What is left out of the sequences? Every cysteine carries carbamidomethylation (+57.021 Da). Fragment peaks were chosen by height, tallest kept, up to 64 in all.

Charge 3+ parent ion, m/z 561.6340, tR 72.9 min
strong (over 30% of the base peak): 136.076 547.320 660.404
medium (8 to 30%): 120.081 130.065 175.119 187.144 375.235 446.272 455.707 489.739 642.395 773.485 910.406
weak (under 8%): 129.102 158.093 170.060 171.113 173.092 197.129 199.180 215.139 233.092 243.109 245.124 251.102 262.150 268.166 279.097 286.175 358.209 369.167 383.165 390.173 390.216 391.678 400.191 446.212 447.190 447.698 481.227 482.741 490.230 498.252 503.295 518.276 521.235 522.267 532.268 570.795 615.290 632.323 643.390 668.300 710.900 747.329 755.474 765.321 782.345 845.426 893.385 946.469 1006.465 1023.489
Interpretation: YDK(gg)FNQILTALSR
Estimated probability: 99%
Mods: a diglycine remnant of ubiquitin on K3
Elemental formula: C75H119N21O23
Error: +0.8 ppm
Bonds covered: 11 of 12
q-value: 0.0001
Protein: Breast cancer anti-estrogen resistance protein 3 homolog (Bcar3, Q9QZK2)
Measured neutral mass: 1681.880 Da
Peak identities:
y6	660.404
y5	547.320
immonium Y	136.076
y4	446.272
b6	910.406
immonium F	120.081
int(LT-CO)	187.144
y1	175.119
y3	375.235
y7	773.485
y6-H2O	642.395
b6^2	455.707
b6-NH3	893.385
b5^2	391.678
b2	279.097
b4	668.300
b7	1023.489
b5	782.345
a2	251.102
y2	262.150
b6-NH3^2	447.190
b3	521.235
int(LT)	215.139
y2-NH3	245.124
int(TA)	173.092
int(NQ)	243.109
b5-NH3^2	383.165
b7-NH3	1006.465
int(LT-H2O)	197.129
int(LTA-H2O)	268.166
y1-NH3	158.093
y3-NH3	358.209
y7-H2O	755.474
int(LTA)	286.175
int(K(gg)F)	390.216
b5-NH3	765.321

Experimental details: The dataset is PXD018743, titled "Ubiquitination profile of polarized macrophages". The sample under study is from Mus musculus. The proteins were cleaved with trypsin. Recorded with HCD fragmentation (instrument: Q Exactive).